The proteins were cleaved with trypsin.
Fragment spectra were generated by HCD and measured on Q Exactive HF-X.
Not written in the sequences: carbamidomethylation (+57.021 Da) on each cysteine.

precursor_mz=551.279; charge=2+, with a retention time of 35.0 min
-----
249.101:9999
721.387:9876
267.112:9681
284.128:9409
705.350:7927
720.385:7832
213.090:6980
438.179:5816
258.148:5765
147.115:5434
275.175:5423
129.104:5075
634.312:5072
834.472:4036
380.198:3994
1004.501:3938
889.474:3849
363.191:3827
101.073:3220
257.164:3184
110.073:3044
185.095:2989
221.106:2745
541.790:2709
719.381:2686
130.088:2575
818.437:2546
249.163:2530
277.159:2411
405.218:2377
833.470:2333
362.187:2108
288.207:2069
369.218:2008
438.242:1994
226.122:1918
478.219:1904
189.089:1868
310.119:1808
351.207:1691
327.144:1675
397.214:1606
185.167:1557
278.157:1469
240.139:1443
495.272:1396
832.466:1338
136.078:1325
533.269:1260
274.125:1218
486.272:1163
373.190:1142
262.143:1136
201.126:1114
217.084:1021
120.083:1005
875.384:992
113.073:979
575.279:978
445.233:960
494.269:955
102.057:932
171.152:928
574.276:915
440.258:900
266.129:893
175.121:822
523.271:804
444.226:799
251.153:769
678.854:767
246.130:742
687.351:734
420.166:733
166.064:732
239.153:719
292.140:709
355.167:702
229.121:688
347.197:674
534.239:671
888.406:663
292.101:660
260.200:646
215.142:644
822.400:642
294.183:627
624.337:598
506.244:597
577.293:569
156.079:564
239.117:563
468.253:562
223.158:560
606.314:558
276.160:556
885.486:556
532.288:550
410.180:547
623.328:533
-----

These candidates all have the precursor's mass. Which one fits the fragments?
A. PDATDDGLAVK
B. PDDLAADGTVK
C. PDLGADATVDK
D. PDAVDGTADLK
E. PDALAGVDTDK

E; PDALAGVDTDK.

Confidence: 0.99
Peak assignments:
b3: 284.128
y7: 705.350
b2: 213.090
y1: 147.115
y1-H2O: 129.104
y6: 634.312
y10: 1004.501
y9: 889.474
y3: 363.191
a2: 185.095
y1-NH3: 130.088
y8: 818.437
a4: 369.218
y4: 478.219
b4: 397.214
y2: 262.143
a5: 440.258
b7: 624.337
y5: 577.293
b5: 468.253